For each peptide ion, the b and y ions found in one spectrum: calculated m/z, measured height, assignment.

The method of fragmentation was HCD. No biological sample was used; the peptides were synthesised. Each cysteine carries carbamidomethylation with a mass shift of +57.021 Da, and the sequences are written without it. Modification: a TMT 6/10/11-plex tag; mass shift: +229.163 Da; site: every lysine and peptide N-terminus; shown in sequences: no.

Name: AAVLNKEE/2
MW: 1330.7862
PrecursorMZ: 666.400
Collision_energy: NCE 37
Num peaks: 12
301.2073 63 b1
372.2444 94 b2
471.3128 100 b3
528.3525 25 b6^2
584.3969 60 b4
592.8738 47 b7^2
634.3609 40 y3
698.4398 38 b5
748.4039 66 y4
861.4879 84 y5
960.5563 46 y6
1031.5934 69 y7

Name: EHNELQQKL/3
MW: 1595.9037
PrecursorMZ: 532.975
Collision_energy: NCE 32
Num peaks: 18
132.1019 1 y1
248.6395 3 b2^2
305.6609 26 b3^2
359.2128 3 b1
370.1823 100 b4^2
373.2421 2 y4^2
426.7243 26 b5^2
489.3598 24 y2
490.7536 17 b6^2
496.2717 15 b2
554.7828 5 b7^2
610.3146 5 b3
617.4184 29 y3
739.3572 12 b4
745.4769 23 y4
852.4413 9 b5
858.5610 5 y5
980.4999 2 b6

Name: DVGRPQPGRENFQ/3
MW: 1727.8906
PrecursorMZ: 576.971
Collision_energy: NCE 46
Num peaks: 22
147.0764 16 y1
329.1977 34 b4^2
345.1971 100 b1
377.7241 5 b5^2
424.2065 4 y7^2
441.7534 39 b6^2
444.2656 48 b2
490.2798 2 b7^2
501.2870 48 b3
518.7905 25 b8^2
537.2303 13 y4
614.8127 2 y10^2
643.3234 4 y11^2
657.3881 5 b4
661.3624 4 b10^2
692.8577 40 y12^2
750.3529 10 y6
754.4409 4 b5
847.4057 65 y7
882.4995 3 b6
975.4643 6 y8
1072.5171 40 y9

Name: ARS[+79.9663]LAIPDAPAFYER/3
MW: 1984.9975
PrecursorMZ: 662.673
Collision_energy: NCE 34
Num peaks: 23
175.1190 24 y1
229.1579 7 b2^2
301.2073 2 b1
312.6570 29 b3^2
369.1991 14 b4^2
391.6952 9 y6^2
404.7176 100 b5^2
457.3084 3 b2
461.2596 61 b6^2
467.2249 3 y3
533.2536 8 y9^2
567.2995 13 b8^2
602.8181 5 b9^2
685.3304 9 y5
686.8630 3 b11^2
782.3832 23 y6
808.4280 5 b5
853.4203 51 y7
921.5120 6 b6
968.4472 9 y8
1065.5000 69 y9
1178.5841 7 y10
1249.6212 3 y11

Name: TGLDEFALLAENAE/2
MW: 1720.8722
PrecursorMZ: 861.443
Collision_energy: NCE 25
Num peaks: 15
148.0604 5 y1
219.0975 13 y2
333.1405 24 y3
462.1831 12 y4
533.2202 19 y5
616.3503 10 b4
646.3043 11 y6
745.3929 15 b5
759.3883 6 y7
892.4614 23 b6
963.4985 85 b7
1076.5825 100 b8
1189.6666 71 b9
1260.7037 32 b10
1389.7463 17 b11

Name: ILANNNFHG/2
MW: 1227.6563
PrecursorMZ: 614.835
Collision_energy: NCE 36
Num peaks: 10
213.0982 100 y2
343.2543 48 b1
360.1666 9 y3
456.3383 46 b2
527.3754 34 b3
577.3194 5 b8^2
641.4184 36 b4
755.4613 40 b5
869.5042 74 b6
1016.5726 31 b7

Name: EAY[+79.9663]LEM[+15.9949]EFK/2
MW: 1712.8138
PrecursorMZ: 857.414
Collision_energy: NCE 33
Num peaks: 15
359.2128 100 b1
376.2757 80 y1
430.2499 42 b2
523.3442 69 y2
652.3867 23 y3
673.2796 39 b3
799.4221 17 y4
915.4062 36 b5
928.4647 7 y5
1041.5488 5 y6
1062.4417 4 b6
1191.4843 8 b7
1284.5785 2 y7
1338.5526 6 b8
1355.6156 7 y8

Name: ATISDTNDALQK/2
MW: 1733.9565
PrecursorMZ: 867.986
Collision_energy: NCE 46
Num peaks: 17
301.2073 97 b1
376.2757 46 y1
402.2550 100 b2
504.3343 25 y2
515.3391 27 b3
602.3711 16 b4
617.4184 12 y3
688.4555 14 y4
717.3980 48 b5
803.4824 2 y5
818.4457 6 b6
917.5254 2 y6
932.4886 5 b7
1018.5731 2 y7
1047.5156 33 b8
1118.5527 6 b9
1231.6367 1 b10

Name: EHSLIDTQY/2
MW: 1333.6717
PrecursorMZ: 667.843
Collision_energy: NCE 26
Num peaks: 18
182.0812 6 y1
310.1397 24 y2
348.6975 34 b4^2
359.2128 6 b1
405.2396 30 b5^2
411.1874 12 y3
462.7531 100 b6^2
496.2717 16 b2
513.2769 64 b7^2
526.2144 6 y4
577.3062 82 b8^2
583.3038 26 b3
639.2985 4 y5
696.3878 72 b4
809.4719 86 b5
924.4988 74 b6
1025.5465 33 b7
1153.6051 5 b8

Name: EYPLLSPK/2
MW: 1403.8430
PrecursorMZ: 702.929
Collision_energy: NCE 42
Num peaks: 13
359.2128 100 b1
376.2757 29 y1
473.3285 83 y2
522.2761 43 b2
560.3605 30 y3
619.3289 13 b3
673.4446 12 y4
732.4130 22 b4
786.5287 4 y5
845.4970 12 b5
883.5814 12 y6
932.5291 7 b6
1046.6448 3 y7

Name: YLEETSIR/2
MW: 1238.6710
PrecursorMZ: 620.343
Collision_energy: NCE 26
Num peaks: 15
175.1190 97 y1
288.2030 9 y2
375.2350 8 y3
393.2336 45 b1
424.2296 9 y7^2
476.2827 100 y4
506.3176 21 b2
605.3253 75 y5
635.3602 54 b3
734.3679 20 y6
764.4028 98 b4
847.4520 60 y7
865.4504 30 b5
952.4825 72 b6
1065.5665 38 b7

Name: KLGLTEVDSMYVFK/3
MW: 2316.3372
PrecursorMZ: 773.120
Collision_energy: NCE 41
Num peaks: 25
294.2177 10 b1^2
350.7597 9 b2^2
376.2757 78 y1
379.2704 34 b3^2
435.8125 29 b4^2
486.3363 33 b5^2
523.3442 100 y2
550.8576 70 b6^2
587.4281 24 b1
600.3918 17 b7^2
622.4125 48 y3
657.9053 76 b8^2
701.4213 29 b9^2
757.5336 11 b3
766.9415 2 b10^2
785.4759 25 y4
870.6177 7 b4
916.5164 6 y5
971.6653 5 b5
1003.5484 7 y6
1100.7080 7 b6
1118.5753 5 y7
1217.6438 2 y8
1314.8033 6 b8
1401.8353 2 b9

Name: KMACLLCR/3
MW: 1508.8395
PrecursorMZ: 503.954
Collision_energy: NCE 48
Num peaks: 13
175.1190 100 y1
294.2177 43 b1^2
335.1496 20 y2
359.7379 36 b2^2
395.2565 71 b3^2
448.2337 15 y3
475.2718 95 b4^2
587.4281 8 b1
718.4686 7 b2
721.3484 14 y5
789.5057 7 b3
792.3855 17 y6
923.4260 21 y7

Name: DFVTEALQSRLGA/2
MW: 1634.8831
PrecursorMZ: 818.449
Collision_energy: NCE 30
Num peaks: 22
260.1605 8 y3
345.1971 96 b1
416.2616 8 y4
492.2656 47 b2
503.2936 38 y5
591.3340 72 b3
631.3522 18 y6
688.8722 100 b10^2
692.3817 27 b4
744.4363 17 y7
745.4142 44 b11^2
773.9250 25 b12^2
815.4734 77 y8
821.4243 75 b5
892.4614 54 b6
944.5160 21 y9
1005.5454 34 b7
1045.5636 70 y10
1133.6040 17 b8
1144.6321 34 y11
1220.6360 8 b9
1291.7004 64 y12